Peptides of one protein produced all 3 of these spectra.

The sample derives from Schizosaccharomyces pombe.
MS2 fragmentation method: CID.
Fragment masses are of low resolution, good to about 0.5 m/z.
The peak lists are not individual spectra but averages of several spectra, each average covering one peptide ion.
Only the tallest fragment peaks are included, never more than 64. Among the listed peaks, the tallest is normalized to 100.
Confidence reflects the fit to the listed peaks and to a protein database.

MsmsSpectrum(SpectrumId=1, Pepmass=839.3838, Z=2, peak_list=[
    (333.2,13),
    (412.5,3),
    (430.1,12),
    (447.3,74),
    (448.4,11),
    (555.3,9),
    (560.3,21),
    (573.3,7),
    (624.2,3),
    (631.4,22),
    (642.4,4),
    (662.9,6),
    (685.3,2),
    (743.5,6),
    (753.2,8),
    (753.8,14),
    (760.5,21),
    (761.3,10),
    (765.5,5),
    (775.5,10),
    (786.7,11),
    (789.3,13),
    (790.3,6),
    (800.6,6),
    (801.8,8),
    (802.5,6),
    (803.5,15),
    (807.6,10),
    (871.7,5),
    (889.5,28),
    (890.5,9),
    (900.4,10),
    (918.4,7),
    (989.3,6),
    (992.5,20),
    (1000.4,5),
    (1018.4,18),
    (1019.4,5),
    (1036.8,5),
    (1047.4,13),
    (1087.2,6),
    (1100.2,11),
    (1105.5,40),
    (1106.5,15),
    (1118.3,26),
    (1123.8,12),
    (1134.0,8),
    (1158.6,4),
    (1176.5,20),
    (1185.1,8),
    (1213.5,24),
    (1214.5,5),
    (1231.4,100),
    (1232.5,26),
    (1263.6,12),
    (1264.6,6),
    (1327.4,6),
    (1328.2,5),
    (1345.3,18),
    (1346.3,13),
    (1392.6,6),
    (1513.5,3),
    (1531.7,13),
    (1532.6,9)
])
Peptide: GVEESASEEEAINWK
How sure: 0.99
Fragment annotation:
- 333.2: y2+
- 430.1: y3-NH3+
- 447.3: y3+
- 448.4: y3+ isotope
- 555.3: b6-H2O+
- 560.3: y4+
- 573.3: b6+
- 631.4: y5+
- 642.4: b7-H2O+
- 743.5: y6-NH3+
- 760.5: y6+
- 789.3: b8+
- 790.3: b8+ isotope
- 889.5: y7+
- 890.5: y7+ isotope
- 900.4: b9-H2O+
- 918.4: b9+
- 1000.4: y8-H2O+
- 1018.4: y8+
- 1047.4: b10+
- 1105.5: y9+
- 1106.5: y9+ isotope
- 1118.3: b11+
- 1158.6: y10-H2O+
- 1176.5: y10+
- 1213.5: b12-H2O+
- 1214.5: b12-H2O+ isotope
- 1231.4: b12+
- 1232.5: b12+ isotope
- 1263.6: y11+
- 1264.6: y11+ isotope
- 1327.4: b13-H2O+
- 1392.6: y12+
- 1513.5: b14-H2O+
- 1531.7: b14+
- 1532.6: b14+ isotope

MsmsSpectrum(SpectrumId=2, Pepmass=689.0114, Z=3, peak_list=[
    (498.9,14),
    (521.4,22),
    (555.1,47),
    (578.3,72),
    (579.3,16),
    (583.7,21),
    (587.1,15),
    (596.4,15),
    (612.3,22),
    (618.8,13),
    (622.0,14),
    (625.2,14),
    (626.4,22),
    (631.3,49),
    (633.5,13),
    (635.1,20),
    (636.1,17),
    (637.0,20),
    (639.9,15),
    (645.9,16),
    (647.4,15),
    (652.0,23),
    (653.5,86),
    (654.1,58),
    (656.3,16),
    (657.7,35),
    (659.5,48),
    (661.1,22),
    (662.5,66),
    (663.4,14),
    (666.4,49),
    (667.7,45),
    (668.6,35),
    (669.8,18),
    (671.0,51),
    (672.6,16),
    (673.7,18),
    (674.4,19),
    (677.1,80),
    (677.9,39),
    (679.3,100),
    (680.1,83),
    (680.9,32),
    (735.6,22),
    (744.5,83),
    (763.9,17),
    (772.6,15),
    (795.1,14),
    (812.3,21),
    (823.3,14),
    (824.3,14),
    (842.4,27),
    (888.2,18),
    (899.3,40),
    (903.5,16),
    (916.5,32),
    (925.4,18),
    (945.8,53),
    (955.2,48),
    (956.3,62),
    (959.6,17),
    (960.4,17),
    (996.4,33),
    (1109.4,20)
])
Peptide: GVNDNQALLALGGYTGTEGSK
How sure: 0.99
Fragment annotation:
- 498.9: b10++
- 555.1: b11++
- 578.3: y6+
- 579.3: y6+ isotope
- 583.7: b12++
- 612.3: b13++
- 679.3: y7+
- 744.5: b15++
- 812.3: b8+
- 823.3: b17++
- 824.3: y8-H2O+
- 842.4: y8+
- 888.2: b18++
- 899.3: y9+
- 916.5: b19++
- 925.4: b9+
- 955.2: y19++
- 956.3: y10+
- 996.4: b10+
- 1109.4: b11+

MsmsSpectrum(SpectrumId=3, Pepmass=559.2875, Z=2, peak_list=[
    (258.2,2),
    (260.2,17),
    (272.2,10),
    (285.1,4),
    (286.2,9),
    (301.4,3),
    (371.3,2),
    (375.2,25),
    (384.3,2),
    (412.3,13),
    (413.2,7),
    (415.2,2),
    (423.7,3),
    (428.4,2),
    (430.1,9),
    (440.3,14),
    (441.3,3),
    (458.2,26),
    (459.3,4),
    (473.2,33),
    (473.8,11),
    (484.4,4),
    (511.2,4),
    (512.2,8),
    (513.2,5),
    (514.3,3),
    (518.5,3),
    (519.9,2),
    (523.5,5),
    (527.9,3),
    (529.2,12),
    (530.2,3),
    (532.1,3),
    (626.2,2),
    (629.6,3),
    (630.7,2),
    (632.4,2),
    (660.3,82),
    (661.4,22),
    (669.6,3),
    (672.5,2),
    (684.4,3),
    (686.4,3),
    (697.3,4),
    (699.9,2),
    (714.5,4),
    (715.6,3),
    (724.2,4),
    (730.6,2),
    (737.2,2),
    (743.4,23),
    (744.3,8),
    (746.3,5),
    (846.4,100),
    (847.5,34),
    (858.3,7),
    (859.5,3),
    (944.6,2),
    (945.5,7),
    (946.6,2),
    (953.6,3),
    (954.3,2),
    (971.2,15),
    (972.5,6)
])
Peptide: GDVWVWDIK
How sure: 0.98
Fragment annotation:
- 260.2: y2+
- 272.2: b3+
- 375.2: y3+
- 440.3: b4-H2O+
- 441.3: b4-H2O+ isotope
- 458.2: b4+
- 459.3: b4+ isotope
- 473.2: y7++
- 660.3: y5+
- 661.4: y5+ isotope
- 743.4: b6+
- 744.3: b6+ isotope
- 846.4: y6+
- 847.5: y6+ isotope
- 858.3: b7+
- 945.5: y7+
- 946.6: y7+ isotope

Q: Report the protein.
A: Protein transport protein sec31 (sec31, O13637).

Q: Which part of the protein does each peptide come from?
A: GVNDNQALLALGGYTGTEGSK (18-38), GDVWVWDIK (140-148), GVEESASEEEAINWK (441-455).

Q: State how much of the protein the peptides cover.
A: 45 of 1224 amino acid residues (4%).